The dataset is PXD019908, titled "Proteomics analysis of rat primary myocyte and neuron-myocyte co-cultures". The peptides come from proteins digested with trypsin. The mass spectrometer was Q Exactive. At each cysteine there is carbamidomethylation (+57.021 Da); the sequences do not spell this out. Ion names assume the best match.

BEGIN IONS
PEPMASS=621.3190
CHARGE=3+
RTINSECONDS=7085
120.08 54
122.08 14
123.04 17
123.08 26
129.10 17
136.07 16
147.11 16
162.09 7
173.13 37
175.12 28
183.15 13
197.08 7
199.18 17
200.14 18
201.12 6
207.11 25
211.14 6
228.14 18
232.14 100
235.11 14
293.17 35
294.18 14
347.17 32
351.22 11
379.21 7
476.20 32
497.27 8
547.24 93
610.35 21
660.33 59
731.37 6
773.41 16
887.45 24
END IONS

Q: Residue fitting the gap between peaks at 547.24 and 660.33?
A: Subtraction gives 113.09, which matches the residue mass of leucine or isoleucine (L/I) (113.08).

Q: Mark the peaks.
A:
- y1, 175.12
- y2, 232.14
- y3, 347.17
- y4, 476.20
- y5, 547.24
- y6, 660.33
- y7, 773.41
- y8, 887.45
- b2, 235.11
- b7, 731.37
- a2, 207.11
- PL-CO internal, 183.15
- NL-CO internal, 200.14
- PL internal, 211.14
- NL internal, 228.14
- PLTAN internal, 497.27
- PLTANL internal, 610.35
- immonium F, 120.08

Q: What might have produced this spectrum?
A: FSPLTANLMNLLAEN[Deamidated]GR
Confidence: very high
Alternative assignments: none close

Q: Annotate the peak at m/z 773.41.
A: The ion y7 accounts for m/z 773.41: the last 7 residues (LLAENGR), charge 1+.